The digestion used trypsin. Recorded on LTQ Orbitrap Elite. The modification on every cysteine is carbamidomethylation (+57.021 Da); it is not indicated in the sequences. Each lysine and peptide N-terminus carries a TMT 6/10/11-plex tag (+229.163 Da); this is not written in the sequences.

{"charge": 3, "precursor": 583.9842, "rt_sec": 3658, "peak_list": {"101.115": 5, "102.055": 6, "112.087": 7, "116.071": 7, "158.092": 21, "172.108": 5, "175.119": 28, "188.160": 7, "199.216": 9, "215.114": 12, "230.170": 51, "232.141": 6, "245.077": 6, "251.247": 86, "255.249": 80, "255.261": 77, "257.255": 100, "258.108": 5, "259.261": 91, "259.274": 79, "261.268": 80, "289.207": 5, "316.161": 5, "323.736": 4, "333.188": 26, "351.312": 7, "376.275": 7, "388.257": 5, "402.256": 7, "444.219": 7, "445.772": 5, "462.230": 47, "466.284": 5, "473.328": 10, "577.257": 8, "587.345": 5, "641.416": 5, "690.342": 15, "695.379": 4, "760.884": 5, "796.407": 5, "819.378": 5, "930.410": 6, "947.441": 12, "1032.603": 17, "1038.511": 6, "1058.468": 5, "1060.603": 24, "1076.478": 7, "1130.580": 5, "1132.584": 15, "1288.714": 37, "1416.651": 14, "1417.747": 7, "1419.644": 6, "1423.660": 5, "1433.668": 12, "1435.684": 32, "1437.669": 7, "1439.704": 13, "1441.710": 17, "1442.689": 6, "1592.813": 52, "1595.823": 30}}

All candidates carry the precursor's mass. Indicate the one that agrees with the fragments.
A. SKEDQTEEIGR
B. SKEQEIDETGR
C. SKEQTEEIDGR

Answer: B

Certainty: 99%
Peak assignments: 102.055 (E immonium) | 112.087 (R-NH3 immonium) | 158.092 (y(1)-NH3) | 175.119 (y(1)) | 215.114 (y(2)-NH3) | 230.170 (whole tag) | 232.141 (y(2)) | 289.207 (a(1)) | 316.161 (y(3)-NH3) | 333.188 (y(3)) | 402.256 (b(3)²⁺) | 444.219 (y(4)-H2O) | 462.230 (y(4)) | 466.284 (b(4)²⁺) | 577.257 (y(5)) | 587.345 (b(6)²⁺) | 690.342 (y(6)) | 819.378 (y(7)) | 930.410 (y(8)-NH3) | 947.441 (y(8)) | 1032.603 (a(5)) | 1058.468 (y(9)-H2O) | 1060.603 (b(5)) | 1076.478 (y(9)) | 1288.714 (b(7)) | 1417.747 (b(8))